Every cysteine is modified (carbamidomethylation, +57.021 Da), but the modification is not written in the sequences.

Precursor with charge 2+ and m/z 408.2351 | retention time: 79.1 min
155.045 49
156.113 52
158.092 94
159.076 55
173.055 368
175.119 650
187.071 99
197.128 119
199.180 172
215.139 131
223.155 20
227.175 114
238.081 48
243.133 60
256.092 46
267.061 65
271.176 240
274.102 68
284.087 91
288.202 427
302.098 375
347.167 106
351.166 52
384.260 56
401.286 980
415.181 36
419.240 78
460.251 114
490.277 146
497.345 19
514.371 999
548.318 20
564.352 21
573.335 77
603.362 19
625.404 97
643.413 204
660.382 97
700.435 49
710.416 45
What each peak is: none made
Shortlist: not identified

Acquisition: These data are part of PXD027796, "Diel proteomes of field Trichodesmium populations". The sample: organism: Trichodesmium; material: colonies of mixed morphology; setting: open ocean surface, subtropical Atlantic; extract: SDS protein extract, tryptic digest. Enzyme: trypsin. What were the spectra measured on? Q Exactive HF.